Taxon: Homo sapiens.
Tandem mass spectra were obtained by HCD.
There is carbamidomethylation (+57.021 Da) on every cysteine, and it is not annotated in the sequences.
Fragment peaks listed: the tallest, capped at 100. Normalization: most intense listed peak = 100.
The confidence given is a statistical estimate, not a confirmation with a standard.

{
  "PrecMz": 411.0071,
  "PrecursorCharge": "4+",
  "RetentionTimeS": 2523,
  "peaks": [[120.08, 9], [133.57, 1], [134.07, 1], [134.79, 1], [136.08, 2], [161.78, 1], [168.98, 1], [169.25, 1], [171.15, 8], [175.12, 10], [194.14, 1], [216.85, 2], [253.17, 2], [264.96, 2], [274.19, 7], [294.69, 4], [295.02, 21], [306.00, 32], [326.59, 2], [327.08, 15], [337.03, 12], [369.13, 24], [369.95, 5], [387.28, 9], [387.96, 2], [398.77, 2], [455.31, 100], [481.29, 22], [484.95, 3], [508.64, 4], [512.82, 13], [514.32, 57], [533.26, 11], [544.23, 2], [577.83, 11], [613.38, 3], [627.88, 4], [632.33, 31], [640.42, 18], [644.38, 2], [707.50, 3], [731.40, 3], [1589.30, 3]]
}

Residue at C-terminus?
Arginine (R)

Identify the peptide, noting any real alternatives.
VKKNFDLRPGVIVR
Confidence in the match: 99%

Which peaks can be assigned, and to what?
175.12 -> y1; 274.19 -> y2; 387.28 -> y3; 194.14 -> y3^2; 640.42 -> y6; 398.77 -> y7^2; 455.31 -> y8^2; 512.82 -> y9^2; 627.88 -> b11^2; 120.08 -> imm F

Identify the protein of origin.
S-adenosylmethionine synthase isoform type-2 (MAT2A, P31153), residues 349 to 362.

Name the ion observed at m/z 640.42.
The ion y6 gives the peak at m/z 640.42; it corresponds to the last 6 residues (PGVIVR), charge 1+.

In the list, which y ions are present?
y1, y2, y3, y6, y7, y8 and y9.

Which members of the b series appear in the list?
b11.